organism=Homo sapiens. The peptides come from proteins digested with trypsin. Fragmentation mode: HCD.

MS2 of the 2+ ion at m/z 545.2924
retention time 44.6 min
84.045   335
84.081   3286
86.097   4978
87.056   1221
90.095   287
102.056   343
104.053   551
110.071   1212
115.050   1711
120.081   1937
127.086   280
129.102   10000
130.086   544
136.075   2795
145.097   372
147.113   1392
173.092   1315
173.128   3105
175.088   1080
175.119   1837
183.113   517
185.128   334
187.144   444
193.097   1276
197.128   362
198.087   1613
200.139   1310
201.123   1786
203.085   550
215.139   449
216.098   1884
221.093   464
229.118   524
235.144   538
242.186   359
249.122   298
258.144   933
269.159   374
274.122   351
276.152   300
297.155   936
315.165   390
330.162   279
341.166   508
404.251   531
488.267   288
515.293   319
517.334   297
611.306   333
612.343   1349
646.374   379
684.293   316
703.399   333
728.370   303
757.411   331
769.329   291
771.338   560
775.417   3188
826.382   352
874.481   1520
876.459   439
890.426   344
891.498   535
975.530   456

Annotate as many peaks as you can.
129.102 y1-H2O
86.097 Imm-L/I
84.081 Imm-K-NH3
775.417 y6
216.098 b2
115.050 b1
198.087 b2-H2O
874.481 y7
147.113 y1
87.056 a1
297.155 b3-H2O
258.144 y2-H2O
130.086 y1-NH3
404.251 y3
975.530 y8
315.165 b3
646.374 y5
102.056 Imm-E
84.045 Imm-E-H2O
757.411 y6-H2O
276.152 y2
517.334 y4
488.267 y8²⁺
330.162 int(TVE)

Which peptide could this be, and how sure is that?
[Carbamyl]-ATVEELKEK
How sure: 99%

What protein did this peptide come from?
Luc7-like protein 3 (LUC7L3, O95232), residues 225 to 233.

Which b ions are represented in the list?
b1, b2 and b3.

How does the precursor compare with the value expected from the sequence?
The calculated m/z equals 545.2930; accordingly, the error equals -1.0 ppm.

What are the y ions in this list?
y1, y2, y3, y4, y5, y6, y7 and y8.